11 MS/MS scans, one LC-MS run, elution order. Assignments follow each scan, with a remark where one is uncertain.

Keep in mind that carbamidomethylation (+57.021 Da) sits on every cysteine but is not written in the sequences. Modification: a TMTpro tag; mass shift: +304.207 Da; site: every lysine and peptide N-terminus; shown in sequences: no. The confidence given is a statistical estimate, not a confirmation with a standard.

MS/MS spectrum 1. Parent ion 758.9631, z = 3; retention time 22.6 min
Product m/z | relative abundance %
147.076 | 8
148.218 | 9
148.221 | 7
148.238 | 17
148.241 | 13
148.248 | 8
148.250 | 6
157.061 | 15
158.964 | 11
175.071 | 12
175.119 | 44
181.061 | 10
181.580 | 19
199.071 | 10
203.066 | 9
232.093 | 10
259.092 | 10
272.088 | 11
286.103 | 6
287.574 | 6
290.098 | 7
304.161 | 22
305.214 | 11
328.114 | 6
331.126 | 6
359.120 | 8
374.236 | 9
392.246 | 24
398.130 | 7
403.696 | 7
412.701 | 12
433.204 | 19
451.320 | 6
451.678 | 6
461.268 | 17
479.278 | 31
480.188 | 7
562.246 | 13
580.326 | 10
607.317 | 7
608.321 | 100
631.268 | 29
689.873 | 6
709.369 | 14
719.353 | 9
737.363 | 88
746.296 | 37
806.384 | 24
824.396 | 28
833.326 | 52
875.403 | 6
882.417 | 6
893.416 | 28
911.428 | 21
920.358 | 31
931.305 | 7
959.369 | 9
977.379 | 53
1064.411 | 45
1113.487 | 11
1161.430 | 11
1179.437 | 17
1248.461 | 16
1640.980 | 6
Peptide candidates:
#1 SSEESSSDSGSSDS(ph)EEER (almost certain)
Chemical formula: C76[13C]7H133N22[15N]2O48P
Share of listed intensity explained: 77%
Cleavages seen: 12 of 17
From protein: Bromodomain-containing protein 3 (BRD3, Q15059)
Organism: Homo sapiens
Neutral mass: 2273.867 Da
Order taken from the database: S7-D8, S9-S11, S12-S14
What each peak is: {"int. SS-CO": 147.076, "int. SS-H2O": 157.061, "int. SS": 175.071, "y1": 175.119, "int. SD": 203.066, "int. SGS": 232.093, "int. EE": 259.092, "int. SSD-H2O": 272.088, "int. SSD": 290.098, "y2": 304.161, "cleaved tag": 305.214, "b1": 392.246, "y3": 433.204, "b2-H2O": 461.268, "b2": 479.278, "y4": 562.246, "a3": 580.326, "b3": 608.321, "y5-H3PO4": 631.268, "a4": 709.369, "b4-H2O": 719.353, "b4": 737.363, "y6-H3PO4": 746.296, "b5-H2O": 806.384, "b5": 824.396, "y7-H3PO4": 833.326, "b6-H2O": 893.416, "b6": 911.428, "y8-H3PO4": 920.358, "y7": 931.305, "y9-H3PO4": 977.379, "y10-H3PO4": 1064.411, "b8": 1113.487, "y11-H3PO4": 1179.437}

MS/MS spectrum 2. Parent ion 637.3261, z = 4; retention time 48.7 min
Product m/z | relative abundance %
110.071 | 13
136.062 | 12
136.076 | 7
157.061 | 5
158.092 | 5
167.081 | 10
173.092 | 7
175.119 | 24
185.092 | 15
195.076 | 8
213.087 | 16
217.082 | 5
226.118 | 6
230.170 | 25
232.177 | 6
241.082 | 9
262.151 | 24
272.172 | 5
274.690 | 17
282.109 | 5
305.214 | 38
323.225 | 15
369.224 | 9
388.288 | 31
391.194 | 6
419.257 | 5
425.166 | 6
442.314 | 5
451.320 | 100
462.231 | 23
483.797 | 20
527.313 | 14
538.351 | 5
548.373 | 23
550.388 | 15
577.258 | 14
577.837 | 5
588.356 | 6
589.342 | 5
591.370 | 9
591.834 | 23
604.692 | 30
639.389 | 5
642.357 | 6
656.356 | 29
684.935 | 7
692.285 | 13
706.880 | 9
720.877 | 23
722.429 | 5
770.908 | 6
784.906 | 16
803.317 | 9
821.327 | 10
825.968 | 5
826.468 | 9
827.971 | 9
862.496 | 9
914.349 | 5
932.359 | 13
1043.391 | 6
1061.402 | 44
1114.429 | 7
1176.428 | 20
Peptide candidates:
#1 NDKSEEEQSSS(ph)SVK (less likely)
#2 NDKSEEEQSSSS(ph)VK (less likely)
#3 NDKSEEEQSS(ph)SSVK (less likely)
#4 NDKSEEEQS(ph)SSSVK (less likely)
From protein: Heterogeneous nuclear ribonucleoproteins C1/C2 (HNRNPC, P07910)
Organism: Homo sapiens
Neutral mass: 2545.275 Da
What each peak is (top candidate): {"cleaved tag": 305.214, "b1": 419.257, "y1": 451.320, "b3(2+)": 483.797, "b4(2+)": 527.313, "y2": 550.388, "b5(2+)": 591.834, "b6(2+)": 656.356, "b7(2+)": 720.877, "b8(2+)": 784.906}

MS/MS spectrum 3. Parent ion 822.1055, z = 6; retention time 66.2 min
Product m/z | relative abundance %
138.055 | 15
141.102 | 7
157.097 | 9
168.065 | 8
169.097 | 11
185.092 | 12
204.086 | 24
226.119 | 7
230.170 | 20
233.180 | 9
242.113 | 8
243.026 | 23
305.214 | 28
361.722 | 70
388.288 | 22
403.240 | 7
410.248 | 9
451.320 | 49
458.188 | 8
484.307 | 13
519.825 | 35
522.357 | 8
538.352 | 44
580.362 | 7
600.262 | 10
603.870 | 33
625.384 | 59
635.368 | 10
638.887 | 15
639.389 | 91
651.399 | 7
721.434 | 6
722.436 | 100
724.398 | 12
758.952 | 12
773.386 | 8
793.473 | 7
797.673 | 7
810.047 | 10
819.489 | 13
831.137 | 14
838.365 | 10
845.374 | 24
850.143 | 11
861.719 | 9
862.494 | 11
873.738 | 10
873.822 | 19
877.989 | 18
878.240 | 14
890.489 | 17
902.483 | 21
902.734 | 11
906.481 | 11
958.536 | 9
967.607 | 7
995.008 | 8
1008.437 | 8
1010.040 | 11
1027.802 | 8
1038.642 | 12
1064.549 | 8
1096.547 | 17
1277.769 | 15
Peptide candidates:
#1 KTEAPAAPAAQETKSDGAPASDSKPGSS(ph)EAAPSSK (less likely)
#2 KTEAPAAPAAQETKSDGAPASDSKPGS(ph)SEAAPSSK (less likely)
#3 KTEAPAAPAAQETKS(ph)DGAPASDSKPGSSEAAPSSK (less likely)
#4 KTEAPAAPAAQETKSDGAPAS(ph)DSKPGSSEAAPSSK (less likely)
Neutral mass: 4926.589 Da
What each peak is (top candidate): {"int. AP-CO": 141.102, "int. PS-CO": 157.097, "int. AP": 169.097, "int. PS": 185.092, "int. GAP": 226.119, "int. PGS": 242.113, "cleaved tag": 305.214, "y4(2+)": 361.722, "y1": 451.320, "int. PASDS": 458.188, "b3(2+)": 484.307, "b4(2+)": 519.825, "y2": 538.352, "b6(2+)": 603.870, "y3": 625.384, "int. KSD": 635.368, "b7(2+)": 639.389, "y4": 722.436, "b10(2+)": 758.952, "y5": 793.473, "int. PASDSK": 890.489, "b3": 967.607, "b4": 1038.642, "b7": 1277.769}

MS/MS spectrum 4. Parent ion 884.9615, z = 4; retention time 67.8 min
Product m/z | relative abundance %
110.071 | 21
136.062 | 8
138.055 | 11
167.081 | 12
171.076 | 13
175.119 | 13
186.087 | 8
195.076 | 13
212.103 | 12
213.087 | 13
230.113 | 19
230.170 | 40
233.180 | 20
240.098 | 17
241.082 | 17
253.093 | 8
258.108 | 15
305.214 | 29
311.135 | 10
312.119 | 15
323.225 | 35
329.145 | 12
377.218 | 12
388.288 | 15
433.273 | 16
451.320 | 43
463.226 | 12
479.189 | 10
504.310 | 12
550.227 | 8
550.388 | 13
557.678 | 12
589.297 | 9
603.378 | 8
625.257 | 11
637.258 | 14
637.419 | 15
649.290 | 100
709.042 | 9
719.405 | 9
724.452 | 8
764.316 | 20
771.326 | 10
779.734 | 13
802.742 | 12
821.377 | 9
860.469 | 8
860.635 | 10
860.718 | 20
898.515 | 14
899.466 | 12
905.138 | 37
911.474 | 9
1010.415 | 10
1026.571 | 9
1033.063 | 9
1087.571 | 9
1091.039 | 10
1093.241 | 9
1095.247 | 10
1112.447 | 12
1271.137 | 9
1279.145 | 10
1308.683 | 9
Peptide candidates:
#1 QAVEMKNDKS(ph)EEEQSSSSVK (highly likely)
Chemical formula: C121[13C]28H251N30[15N]8O54PS
Share of listed intensity explained: 20%
Cleavages seen: 9 of 19
From protein: Heterogeneous nuclear ribonucleoproteins C1/C2 (HNRNPC, P07910)
Organism: Homo sapiens
Neutral mass: 3535.817 Da
Order taken from the database: E4-E13
What each peak is: {"cleaved tag": 305.214, "b1": 433.273, "y1": 451.320, "b2": 504.310, "y2": 550.388, "b3": 603.378, "y3": 637.419, "y4": 724.452, "precursor-H3PO4(4+)": 860.469, "precursor-H3PO4(4+) 13C": 860.718, "y6": 898.515, "y7": 1026.571}

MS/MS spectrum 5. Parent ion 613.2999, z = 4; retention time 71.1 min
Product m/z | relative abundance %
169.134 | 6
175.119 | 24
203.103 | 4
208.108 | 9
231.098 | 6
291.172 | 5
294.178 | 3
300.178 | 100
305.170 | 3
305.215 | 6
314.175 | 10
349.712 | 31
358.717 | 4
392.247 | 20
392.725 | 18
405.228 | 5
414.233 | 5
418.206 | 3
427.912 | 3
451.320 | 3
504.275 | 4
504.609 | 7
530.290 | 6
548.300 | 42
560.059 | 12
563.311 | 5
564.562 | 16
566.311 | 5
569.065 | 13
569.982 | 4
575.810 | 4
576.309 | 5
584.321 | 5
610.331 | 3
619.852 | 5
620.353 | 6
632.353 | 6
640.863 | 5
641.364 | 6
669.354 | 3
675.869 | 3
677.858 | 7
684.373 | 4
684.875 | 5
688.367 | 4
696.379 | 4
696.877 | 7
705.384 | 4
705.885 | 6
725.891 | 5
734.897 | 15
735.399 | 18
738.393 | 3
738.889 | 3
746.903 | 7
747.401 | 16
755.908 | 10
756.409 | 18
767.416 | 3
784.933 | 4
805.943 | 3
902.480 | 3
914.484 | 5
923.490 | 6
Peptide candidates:
#1 SSS(ph)PVTELASRS(ph)PIRQDR (more likely than not)
#2 SSSPVT(ph)ELASRS(ph)PIRQDR (less likely)
#3 SS(ph)SPVTELASRS(ph)PIRQDR (less likely)
#4 SSS(ph)PVTELAS(ph)RSPIRQDR (less likely)
From protein: Serine/arginine repetitive matrix protein 2 (SRRM2, Q9UQ35)
Organism: Homo sapiens
Neutral mass: 2449.170 Da
What each peak is (top candidate): {"y1": 175.119, "cleaved tag": 305.215, "b1": 392.247, "y6(2+)": 392.725, "y3": 418.206, "b3-H3PO4": 548.300, "y10-H3PO4(2+)": 584.321, "int. PIRQD": 610.331, "y11-H3PO4(2+)": 640.863, "y11-H3PO4(2+) 13C": 641.364, "y12-H3PO4(2+)": 705.384, "y12-H3PO4(2+) 13C": 705.885, "y13-H3PO4(2+)": 755.908, "y13-H3PO4(2+) 13C": 756.409, "y6-NH3": 767.416}

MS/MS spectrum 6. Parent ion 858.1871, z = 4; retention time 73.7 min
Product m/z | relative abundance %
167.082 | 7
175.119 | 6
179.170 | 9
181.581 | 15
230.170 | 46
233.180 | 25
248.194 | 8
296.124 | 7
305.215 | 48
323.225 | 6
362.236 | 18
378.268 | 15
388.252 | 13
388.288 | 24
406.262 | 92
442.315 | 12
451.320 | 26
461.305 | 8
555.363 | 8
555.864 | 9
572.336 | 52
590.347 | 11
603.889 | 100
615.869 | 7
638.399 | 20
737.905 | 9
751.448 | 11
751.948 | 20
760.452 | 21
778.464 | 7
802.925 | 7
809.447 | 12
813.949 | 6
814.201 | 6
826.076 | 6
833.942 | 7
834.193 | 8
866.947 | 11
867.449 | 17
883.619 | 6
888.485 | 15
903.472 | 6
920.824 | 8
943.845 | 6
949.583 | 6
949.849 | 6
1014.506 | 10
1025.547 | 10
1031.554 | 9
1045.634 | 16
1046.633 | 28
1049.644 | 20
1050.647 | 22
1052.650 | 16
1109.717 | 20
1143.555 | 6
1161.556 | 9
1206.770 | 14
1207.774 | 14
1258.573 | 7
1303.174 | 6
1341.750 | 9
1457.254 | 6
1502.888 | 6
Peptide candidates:
#1 TPS(ph)PKEEDEEPES(ph)PPEKK (almost certain)
Chemical formula: C119[13C]28H239N25[15N]8O54P2
Share of listed intensity explained: 49%
Cleavages seen: 5 of 17
From protein: Nuclear ubiquitous casein and cyclin-dependent kinase substrate 1 (NUCKS1, Q9H1E3)
Organism: Homo sapiens
Neutral mass: 3428.719 Da
Order taken from the database: P2-S13, P15-E16
What each peak is: {"cleaved tag": 305.215, "a1": 378.268, "b1": 406.262, "y2(2+)": 442.315, "y1": 451.320, "y4(2+)": 555.363, "y4(2+) 13C": 555.864, "b3-H3PO4": 572.336, "y5(2+)": 603.889, "b6-H3PO4(2+)": 615.869, "y6-H3PO4(2+)": 638.399, "b8-H3PO4(2+)": 737.905, "y8-H3PO4(2+)": 751.448, "b10-H3PO4(2+)": 866.947, "b10-H3PO4(2+) 13C": 867.449, "y2": 883.619, "int. PKEED": 903.472, "y4": 1109.717, "y5": 1206.770, "y5 13C": 1207.774}

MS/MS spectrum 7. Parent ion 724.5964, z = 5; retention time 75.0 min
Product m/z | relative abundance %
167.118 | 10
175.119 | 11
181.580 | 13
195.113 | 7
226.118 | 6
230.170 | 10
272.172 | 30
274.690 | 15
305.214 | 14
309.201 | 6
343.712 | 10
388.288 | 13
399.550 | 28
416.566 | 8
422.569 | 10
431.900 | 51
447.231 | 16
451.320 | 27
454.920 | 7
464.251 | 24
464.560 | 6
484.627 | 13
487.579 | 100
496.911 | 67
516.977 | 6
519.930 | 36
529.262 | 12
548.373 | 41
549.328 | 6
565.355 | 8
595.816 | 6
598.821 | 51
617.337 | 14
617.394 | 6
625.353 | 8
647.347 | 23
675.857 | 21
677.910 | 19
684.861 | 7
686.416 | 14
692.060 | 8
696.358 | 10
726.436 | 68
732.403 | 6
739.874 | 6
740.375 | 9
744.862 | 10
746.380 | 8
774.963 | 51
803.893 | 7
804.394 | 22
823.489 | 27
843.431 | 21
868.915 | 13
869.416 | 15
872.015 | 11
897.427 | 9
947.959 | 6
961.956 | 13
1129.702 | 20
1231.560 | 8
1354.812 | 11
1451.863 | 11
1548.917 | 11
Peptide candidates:
#1 VISHDRDS(ph)PPPPPPPPPPPQPQPSLKR (about even)
#2 VIS(ph)HDRDSPPPPPPPPPPPQPQPSLKR (less likely)
From protein: Protein virilizer homolog (VIRMA, Q69YN4)
Organism: Homo sapiens
Neutral mass: 3617.946 Da
What each peak is (top candidate): {"y1": 175.119, "cleaved tag": 305.214, "b9(3+)": 464.560, "y10(3+)": 484.627, "b10(3+)": 496.911, "y11(3+)": 516.977, "b11(3+)": 529.262, "y12(3+)": 549.328, "y7(2+)": 565.355, "b8-H3PO4(2+)": 598.821, "b9-H3PO4(2+)": 647.347, "y9(2+)": 677.910, "y10(2+)": 726.436, "b10(2+)": 744.862, "y11(2+)": 774.963, "y12(2+)": 823.489, "y13(2+)": 872.015, "y7": 1129.702, "y9": 1354.812, "y10": 1451.863, "y11": 1548.917}

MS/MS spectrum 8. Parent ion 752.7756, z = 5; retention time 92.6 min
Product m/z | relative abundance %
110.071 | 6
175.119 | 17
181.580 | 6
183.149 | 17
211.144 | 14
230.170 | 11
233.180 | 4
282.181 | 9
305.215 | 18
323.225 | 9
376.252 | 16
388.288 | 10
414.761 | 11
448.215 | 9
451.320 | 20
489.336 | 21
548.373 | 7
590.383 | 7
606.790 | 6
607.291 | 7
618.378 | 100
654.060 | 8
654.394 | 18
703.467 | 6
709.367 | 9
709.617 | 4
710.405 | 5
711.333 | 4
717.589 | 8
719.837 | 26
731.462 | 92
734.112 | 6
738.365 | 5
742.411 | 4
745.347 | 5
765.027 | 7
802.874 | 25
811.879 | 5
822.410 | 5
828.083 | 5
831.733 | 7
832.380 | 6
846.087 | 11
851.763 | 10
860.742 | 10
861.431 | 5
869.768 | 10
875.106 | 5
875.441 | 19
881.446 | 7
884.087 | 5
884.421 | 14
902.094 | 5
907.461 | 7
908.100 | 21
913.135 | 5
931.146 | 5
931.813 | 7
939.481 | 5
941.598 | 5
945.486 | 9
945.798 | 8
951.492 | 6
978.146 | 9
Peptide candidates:
#1 ALELPLAASSIPRPRT(ph)PS(ph)PESHRSPAEGSER (about even)
#2 ALELPLAAS(ph)SIPRPRTPS(ph)PESHRSPAEGSER (less likely)
#3 ALELPLAASS(ph)IPRPRTPS(ph)PESHRSPAEGSER (less likely)
#4 ALELPLAAS(ph)SIPRPRT(ph)PSPESHRSPAEGSER (less likely)
Neutral mass: 3758.842 Da
What each peak is (top candidate): {"Imm-H": 110.071, "y1": 175.119, "int. LP-CO": 183.149, "int. LP": 211.144, "int. PLA": 282.181, "cleaved tag": 305.215, "b1": 376.252, "y4": 448.215, "b2": 489.336, "a3": 590.383, "y11(2+)": 606.790, "int. PESHR": 607.291, "b3": 618.378, "a4": 703.467, "y13(2+)": 719.837, "b4": 731.462, "y7": 745.347, "y15-H3PO4(2+)": 802.874, "y8": 832.380, "b6": 941.598}

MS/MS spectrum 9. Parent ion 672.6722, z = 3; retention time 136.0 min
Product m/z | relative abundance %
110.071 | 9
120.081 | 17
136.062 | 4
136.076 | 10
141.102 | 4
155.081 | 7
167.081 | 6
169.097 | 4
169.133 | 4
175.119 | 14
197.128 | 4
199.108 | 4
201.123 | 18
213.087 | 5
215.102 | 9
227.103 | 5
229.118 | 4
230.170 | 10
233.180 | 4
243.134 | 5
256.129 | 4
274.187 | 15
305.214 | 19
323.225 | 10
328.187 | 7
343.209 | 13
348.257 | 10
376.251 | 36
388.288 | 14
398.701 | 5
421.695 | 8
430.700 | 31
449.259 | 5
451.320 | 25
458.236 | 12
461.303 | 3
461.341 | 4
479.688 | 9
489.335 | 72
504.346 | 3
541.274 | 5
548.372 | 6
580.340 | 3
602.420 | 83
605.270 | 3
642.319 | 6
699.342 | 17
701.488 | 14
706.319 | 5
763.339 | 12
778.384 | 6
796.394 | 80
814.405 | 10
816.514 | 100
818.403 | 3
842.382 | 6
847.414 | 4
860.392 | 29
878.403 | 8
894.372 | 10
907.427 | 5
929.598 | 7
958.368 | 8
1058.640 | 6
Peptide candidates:
#1 AILVDLEPGTM(ox)DS(ph)VR (almost certain)
Chemical formula: C77[13C]7H144N19[15N]2O31PS
Share of listed intensity explained: 65%
Cleavages seen: 9 of 14
Neutral mass: 2014.995 Da
Order taken from the database: P8-S13
What each peak is: {"int. PG": 155.081, "y1": 175.119, "int. EP-CO": 199.108, "int. DL-CO": 201.123, "int. VD": 215.102, "int. EP": 227.103, "int. DL": 229.118, "int. LE": 243.134, "int. PGT": 256.129, "y2": 274.187, "cleaved tag": 305.214, "int. LVD": 328.187, "y3-H3PO4": 343.209, "a1": 348.257, "b1": 376.251, "y8-H3PO4(2+)": 430.700, "y4-H3PO4": 458.236, "a2": 461.341, "y8(2+)": 479.688, "b2": 489.335, "b3": 602.420, "y5-H3PO4": 605.270, "b4": 701.488, "y6-H3PO4": 706.319, "y7-H3PO4": 763.339, "b5": 816.514, "y8-H3PO4": 860.392, "y8-CH4SO": 894.372, "b6": 929.598, "y8": 958.368, "b7": 1058.640}

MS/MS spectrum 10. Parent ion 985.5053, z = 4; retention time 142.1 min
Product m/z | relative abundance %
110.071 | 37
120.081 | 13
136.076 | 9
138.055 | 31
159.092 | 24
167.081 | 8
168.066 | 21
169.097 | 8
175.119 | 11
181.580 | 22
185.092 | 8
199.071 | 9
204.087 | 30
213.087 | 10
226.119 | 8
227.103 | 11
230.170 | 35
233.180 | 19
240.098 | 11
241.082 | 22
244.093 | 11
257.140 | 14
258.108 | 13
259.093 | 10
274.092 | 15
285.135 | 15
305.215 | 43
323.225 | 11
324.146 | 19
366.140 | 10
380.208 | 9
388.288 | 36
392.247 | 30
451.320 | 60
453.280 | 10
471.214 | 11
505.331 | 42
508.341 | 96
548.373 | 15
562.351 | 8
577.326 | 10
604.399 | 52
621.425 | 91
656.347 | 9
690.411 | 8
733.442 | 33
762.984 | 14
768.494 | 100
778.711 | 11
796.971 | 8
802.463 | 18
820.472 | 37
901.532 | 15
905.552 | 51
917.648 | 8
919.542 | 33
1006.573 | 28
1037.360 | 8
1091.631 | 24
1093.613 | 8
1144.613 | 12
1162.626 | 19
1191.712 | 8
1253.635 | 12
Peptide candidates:
#1 SLVESVSSS(ph)PNKESNEEEQVWHFLGK (more likely than not)
#2 SLVESVSSSPNKES(ph)NEEEQVWHFLGK (less likely)
#3 SLVESVSS(ph)SPNKESNEEEQVWHFLGK (less likely)
From protein: Inorganic pyrophosphatase 2, mitochondrial (PPA2, Q9H2U2)
Organism: Homo sapiens
Neutral mass: 3937.992 Da
What each peak is (top candidate): {"Imm-H": 110.071, "Imm-F": 120.081, "Imm-W": 159.092, "int. EQ-H2O": 240.098, "int. EE-H2O": 241.082, "int. NE": 244.093, "int. HF-CO": 257.140, "int. EQ": 258.108, "int. EE": 259.093, "int. HF": 285.135, "cleaved tag": 305.215, "int. WH": 324.146, "b1": 392.247, "y1": 451.320, "y5(2+)": 453.280, "int. WHF": 471.214, "b2": 505.331, "y2": 508.341, "int. KE": 562.351, "b3": 604.399, "y3": 621.425, "b4": 733.442, "y4": 768.494, "b5-H2O": 802.463, "b5": 820.472, "b6-H2O": 901.532, "y5": 905.552, "b6": 919.542, "b7": 1006.573, "y6": 1091.631, "b8": 1093.613, "b9-H3PO4": 1162.626}

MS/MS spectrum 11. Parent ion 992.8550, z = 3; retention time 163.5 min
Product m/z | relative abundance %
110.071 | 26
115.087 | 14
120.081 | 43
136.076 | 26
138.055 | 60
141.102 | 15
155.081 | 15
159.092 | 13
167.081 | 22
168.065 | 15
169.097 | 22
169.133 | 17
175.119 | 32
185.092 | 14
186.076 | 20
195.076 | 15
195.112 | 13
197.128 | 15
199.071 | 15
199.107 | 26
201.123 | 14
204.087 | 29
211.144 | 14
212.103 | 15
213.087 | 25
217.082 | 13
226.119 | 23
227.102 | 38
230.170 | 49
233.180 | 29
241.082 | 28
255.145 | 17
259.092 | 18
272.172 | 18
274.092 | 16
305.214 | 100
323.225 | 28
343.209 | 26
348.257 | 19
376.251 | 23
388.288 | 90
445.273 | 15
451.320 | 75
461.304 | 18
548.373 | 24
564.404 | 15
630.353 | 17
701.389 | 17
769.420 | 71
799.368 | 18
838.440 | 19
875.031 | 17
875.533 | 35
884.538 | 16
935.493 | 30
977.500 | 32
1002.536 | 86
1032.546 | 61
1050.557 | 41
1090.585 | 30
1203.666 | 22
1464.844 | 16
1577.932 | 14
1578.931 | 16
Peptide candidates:
#1 AS(ph)GQAFELILKPPS(ph)PISEAPR (almost certain)
Chemical formula: C116[13C]14H214N28[15N]4O42P2
Share of listed intensity explained: 40%
Cleavages seen: 6 of 20
From protein: Stathmin-2 (STMN2, Q93045)
Organism: Homo sapiens
Neutral mass: 2975.543 Da
Order taken from the database: S2-A5, F6-S14, P15-E18
What each peak is: {"Imm-F": 120.081, "y1": 175.119, "y2-NH3": 255.145, "y2": 272.172, "cleaved tag": 305.214, "y3": 343.209, "a1": 348.257, "b1": 376.251, "b2-H3PO4": 445.273, "b4-H3PO4": 630.353, "b5-H3PO4": 701.389, "y7": 769.420, "b5": 799.368, "y8-H3PO4": 838.440, "b11-H3PO4(2+)": 875.031, "b11-H3PO4(2+) 13C": 875.533, "y9-H3PO4": 935.493, "b7-H3PO4": 977.500, "y10-H3PO4": 1032.546, "b8-H3PO4": 1090.585, "b9-H3PO4": 1203.666, "y11-H3PO4": 1464.844, "y12-H3PO4": 1577.932, "y12-H3PO4 13C": 1578.931}

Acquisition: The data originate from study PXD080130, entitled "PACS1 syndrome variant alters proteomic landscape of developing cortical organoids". The sample originates from Homo sapiens. Recorded for this sample: material: cortical organoids. The digesting enzyme was trypsin. For these measurements the instrument was Orbitrap Fusion Lumos and fragmentation was done by HCD.